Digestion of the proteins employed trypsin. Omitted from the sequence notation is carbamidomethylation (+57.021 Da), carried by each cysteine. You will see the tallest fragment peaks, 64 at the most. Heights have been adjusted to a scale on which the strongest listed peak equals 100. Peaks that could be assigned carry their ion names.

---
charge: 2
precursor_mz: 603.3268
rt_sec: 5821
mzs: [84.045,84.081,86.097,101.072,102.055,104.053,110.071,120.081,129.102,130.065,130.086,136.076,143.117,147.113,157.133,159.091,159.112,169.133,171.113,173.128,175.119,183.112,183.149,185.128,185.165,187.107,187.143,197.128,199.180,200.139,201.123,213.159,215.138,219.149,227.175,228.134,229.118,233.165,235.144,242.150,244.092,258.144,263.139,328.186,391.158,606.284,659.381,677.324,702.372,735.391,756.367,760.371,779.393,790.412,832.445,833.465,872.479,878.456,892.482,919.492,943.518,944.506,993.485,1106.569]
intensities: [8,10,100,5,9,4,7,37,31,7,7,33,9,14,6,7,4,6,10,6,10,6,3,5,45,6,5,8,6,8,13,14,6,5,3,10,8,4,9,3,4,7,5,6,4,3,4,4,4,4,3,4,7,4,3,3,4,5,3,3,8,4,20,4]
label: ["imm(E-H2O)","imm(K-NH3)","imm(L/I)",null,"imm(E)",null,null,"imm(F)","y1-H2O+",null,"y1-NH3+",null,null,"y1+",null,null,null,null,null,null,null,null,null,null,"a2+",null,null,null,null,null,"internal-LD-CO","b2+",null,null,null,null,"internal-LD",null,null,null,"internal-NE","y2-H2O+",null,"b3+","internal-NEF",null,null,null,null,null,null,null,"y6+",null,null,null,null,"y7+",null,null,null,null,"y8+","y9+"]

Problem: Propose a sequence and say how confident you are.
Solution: VLDVNEFLEK
Match confidence: high, 99%
Other candidates: none

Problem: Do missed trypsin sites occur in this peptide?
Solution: The peptide contains none.